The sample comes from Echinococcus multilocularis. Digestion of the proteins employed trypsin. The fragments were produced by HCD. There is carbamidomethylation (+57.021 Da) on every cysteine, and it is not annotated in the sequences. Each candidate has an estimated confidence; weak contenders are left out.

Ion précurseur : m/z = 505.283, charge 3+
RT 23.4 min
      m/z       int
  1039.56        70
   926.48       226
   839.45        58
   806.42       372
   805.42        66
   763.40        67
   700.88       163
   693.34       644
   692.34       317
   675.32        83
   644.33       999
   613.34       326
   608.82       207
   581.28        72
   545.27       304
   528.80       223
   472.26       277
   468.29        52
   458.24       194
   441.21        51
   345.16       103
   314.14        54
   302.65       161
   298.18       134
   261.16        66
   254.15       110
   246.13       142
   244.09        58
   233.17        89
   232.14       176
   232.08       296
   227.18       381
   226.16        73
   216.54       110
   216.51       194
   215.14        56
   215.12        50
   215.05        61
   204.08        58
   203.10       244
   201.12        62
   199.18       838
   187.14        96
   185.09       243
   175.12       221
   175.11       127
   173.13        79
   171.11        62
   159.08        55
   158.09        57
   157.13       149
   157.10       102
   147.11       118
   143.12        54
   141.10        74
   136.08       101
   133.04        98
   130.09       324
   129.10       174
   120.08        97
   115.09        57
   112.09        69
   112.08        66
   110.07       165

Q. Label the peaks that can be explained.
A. 112.09 Imm-R-17, 129.10 internal-VG-28, 133.04 Imm-C(cam), 157.10 internal-VG, 158.09 y1-17, 173.13 internal-IS-28, 175.12 y1, 199.18 a2, 201.12 internal-IS, 204.08 internal-AC-28, 215.12 y2-17, 227.18 b2, 232.08 internal-AC, 232.14 y2, 345.16 internal-LAC, 472.26 y9^2, 528.80 y10^2, 608.82 y11^2, 613.34 y6, 644.33 y12^2, 700.88 y13^2, 839.45 y8-17, 926.48 y9-17, 1039.56 y10-17

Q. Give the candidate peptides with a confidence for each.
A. LLACISSRPGQVGR
Probability: 99%
Probably mixed in: TTIFSPEGR (2+, m/z 504.26): 203.10 b2, 458.24 y4, 545.27 y5, 692.34 y6, 805.42 y7